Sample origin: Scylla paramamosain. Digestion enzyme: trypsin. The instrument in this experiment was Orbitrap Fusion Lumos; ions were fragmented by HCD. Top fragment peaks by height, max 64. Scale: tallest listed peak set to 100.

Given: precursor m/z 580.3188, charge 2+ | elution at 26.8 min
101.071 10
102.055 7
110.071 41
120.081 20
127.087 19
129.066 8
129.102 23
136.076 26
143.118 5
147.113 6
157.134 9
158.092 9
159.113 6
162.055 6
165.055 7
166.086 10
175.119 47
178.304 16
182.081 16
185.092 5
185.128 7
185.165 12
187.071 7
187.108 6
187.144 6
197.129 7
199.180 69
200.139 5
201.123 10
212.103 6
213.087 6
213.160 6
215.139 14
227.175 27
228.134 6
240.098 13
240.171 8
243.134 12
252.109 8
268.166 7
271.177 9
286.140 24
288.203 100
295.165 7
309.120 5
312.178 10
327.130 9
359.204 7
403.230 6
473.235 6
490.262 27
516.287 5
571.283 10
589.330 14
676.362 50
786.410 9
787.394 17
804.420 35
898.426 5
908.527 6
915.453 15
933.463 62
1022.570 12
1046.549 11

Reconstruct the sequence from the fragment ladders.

Precursor m/z = 580.3188, charge = 2+, neutral mass = 1158.623 Da.

y ladder from the C-terminus, baseline water + proton = 19.018:
y1 175.119: +156.101 = R
y2 288.203: +113.084 = L/I
y3 403.230: +115.027 = D
y4 490.262: +87.032 = S
y5 589.330: +99.068 = V
y6 676.362: +87.032 = S
y7 804.420: +128.058 = Q
y8 933.463: +129.043 = E
y9 1046.549: +113.086 = L/I
Last y ion to whole peptide (MH+): 113.08 = L/I

Match: LLEQSVSDLR, calculated mass 1158.624 Da. Note that the steps do not separate L from I.

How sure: near certain
Identified fragments:
* 175.119 = y1
* 288.203 = y2
* 403.230 = y3
* 490.262 = y4
* 589.330 = y5
* 295.165 = y5^2
* 676.362 = y6
* 804.420 = y7
* 933.463 = y8
* 1046.549 = y9
* 227.175 = b2
* 158.092 = y1-NH3
* 271.177 = y2-NH3
* 473.235 = y4-NH3
* 786.410 = y7-H2O
* 787.394 = y7-NH3
* 915.453 = y8-H2O
* 199.180 = a2
* 159.113 = int(SV-CO)
* 187.108 = int(SV)
* 215.139 = int(LE-CO)
* 243.134 = int(LE)
* 101.071 = imm. Q
* 102.055 = imm. E